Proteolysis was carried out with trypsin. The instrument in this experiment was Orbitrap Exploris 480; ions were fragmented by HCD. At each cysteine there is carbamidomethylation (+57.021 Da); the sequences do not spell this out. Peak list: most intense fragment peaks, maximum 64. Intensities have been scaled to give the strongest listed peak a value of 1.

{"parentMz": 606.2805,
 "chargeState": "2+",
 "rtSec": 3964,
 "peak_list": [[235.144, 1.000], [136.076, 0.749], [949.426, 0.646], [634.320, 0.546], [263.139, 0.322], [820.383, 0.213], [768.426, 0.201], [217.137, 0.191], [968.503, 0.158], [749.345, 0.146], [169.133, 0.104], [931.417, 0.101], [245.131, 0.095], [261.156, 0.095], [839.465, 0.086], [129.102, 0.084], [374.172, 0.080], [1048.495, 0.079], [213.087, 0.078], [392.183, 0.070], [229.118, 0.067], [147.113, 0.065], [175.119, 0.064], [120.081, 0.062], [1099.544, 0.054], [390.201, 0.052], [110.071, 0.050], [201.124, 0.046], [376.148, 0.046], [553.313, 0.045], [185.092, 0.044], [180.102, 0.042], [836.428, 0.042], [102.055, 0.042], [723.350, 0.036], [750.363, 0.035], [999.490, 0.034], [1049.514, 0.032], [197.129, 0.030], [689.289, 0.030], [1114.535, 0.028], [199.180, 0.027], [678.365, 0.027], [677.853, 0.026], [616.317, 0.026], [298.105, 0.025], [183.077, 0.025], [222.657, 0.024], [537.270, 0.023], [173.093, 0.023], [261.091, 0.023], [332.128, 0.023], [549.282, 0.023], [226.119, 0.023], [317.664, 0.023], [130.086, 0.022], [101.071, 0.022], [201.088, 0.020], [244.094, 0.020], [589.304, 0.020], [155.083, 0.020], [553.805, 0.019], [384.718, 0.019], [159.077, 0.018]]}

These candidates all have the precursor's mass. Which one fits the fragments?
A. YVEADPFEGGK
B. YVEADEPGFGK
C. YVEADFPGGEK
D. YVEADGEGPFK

Answer: A, YVEADPFEGGK.

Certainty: 0.99
Ion assignments:
* 147.113 = y(1)
* 261.156 = y(3)
* 390.201 = y(4)
* 537.270 = y(5)
* 634.320 = y(6)
* 317.664 = y(6)++
* 749.345 = y(7)
* 820.383 = y(8)
* 949.426 = y(9)
* 1048.495 = y(10)
* 263.139 = b(2)
* 392.183 = b(3)
* 129.102 = y(1)-H2O
* 130.086 = y(1)-NH3
* 931.417 = y(9)-H2O
* 245.131 = b(2)-H2O
* 374.172 = b(3)-H2O
* 235.144 = a(2)
* 173.093 = internal EA-CO
* 183.077 = internal EA-H2O
* 185.092 = internal DP-CO
* 201.088 = internal EA
* 201.124 = internal VE-CO
* 213.087 = internal DP
* 229.118 = internal VE
* 244.094 = internal EGG
* 102.055 = Imm-E
* 120.081 = Imm-F
* 136.076 = Imm-Y
Looks chimeric with: IMEAPVDNPVK, charge 2, m/z 606.82; its peaks: y(7) 768.426, y(8) 839.465, y(9) 968.503, y(10) 1099.544